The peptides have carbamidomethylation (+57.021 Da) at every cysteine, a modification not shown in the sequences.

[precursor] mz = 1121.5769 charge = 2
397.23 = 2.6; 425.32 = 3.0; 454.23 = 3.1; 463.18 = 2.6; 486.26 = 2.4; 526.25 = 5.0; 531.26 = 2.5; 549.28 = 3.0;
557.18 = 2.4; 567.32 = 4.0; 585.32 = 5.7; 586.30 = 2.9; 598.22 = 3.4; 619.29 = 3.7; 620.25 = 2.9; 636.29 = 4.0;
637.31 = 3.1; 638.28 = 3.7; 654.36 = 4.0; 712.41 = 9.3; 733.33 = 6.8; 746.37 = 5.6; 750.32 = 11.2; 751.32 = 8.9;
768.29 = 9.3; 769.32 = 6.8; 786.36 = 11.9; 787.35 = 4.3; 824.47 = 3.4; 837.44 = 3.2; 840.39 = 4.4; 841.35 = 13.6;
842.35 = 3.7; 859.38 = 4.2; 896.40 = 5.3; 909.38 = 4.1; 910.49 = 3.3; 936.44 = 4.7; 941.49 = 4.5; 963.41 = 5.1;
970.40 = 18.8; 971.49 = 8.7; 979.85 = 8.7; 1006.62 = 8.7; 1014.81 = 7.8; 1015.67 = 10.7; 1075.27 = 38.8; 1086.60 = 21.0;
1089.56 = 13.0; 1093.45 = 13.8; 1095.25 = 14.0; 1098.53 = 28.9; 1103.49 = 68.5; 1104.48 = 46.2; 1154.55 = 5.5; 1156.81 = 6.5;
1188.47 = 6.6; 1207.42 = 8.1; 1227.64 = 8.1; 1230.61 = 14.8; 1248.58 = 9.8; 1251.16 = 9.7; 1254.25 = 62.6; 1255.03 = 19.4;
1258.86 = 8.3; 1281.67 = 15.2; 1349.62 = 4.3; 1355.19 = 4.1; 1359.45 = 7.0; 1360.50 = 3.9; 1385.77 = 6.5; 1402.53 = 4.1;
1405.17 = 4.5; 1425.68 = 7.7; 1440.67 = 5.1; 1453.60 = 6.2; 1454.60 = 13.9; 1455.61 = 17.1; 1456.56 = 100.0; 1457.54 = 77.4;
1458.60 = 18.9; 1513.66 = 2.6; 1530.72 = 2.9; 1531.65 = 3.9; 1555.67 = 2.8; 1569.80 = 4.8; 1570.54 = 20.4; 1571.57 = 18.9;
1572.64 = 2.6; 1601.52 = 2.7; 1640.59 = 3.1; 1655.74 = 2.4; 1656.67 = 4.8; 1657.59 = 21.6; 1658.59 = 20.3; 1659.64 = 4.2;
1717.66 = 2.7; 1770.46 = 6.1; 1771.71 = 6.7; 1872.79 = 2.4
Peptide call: IVASTLSNPELFEEWTGNVK(+8.01) (0.99)
Mods: a heavy SILAC label on K20; Molecular formula: C95[13C]6H156N22[15N]2O33; Monoisotopic mass: 2241.1409 Da; Explained intensity: 40%; Backbone bonds with an ion: 13 of 19; Species: Homo sapiens; Order taken from the database: I1-V2, T5-L6, L11-F12, G17-K20
What each peak is: 425.32: y4; 454.23: b5-H2O; 526.25: y5; 557.18: a6; 567.32: b6-H2O; 585.32: b6; 586.30: b6 iso1; 654.36: b7-H2O; 712.41: y6; 768.29: b8-H2O; 786.36: b8; 787.35: b8 iso1; 824.47: y7-NH3; 841.35: y7; 842.35: y7 iso1; 936.44: y16^2; 970.40: y8; 971.49: y8 iso1; 979.85: y17^2; 1006.62: y18-H2O^2; 1015.67: y18^2; 1230.61: y10; 1359.45: y11; 1360.50: y11 iso1; 1456.56: y12; 1457.54: y12 iso1; 1513.66: b14-NH3; 1530.72: b14; 1570.54: y13; 1571.57: y13 iso1; 1657.59: y14; 1658.59: y14 iso1

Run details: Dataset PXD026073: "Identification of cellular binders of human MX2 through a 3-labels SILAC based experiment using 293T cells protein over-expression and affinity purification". This one is from Homo sapiens. The sample: strain: 293T; material: cell lysate; extract: streptavidin affinity purification. Proteins were digested with trypsin. Tandem mass spectra were obtained on LTQ Orbitrap Velos. Fragments were measured at unit resolution, so match them within 0.5 m/z.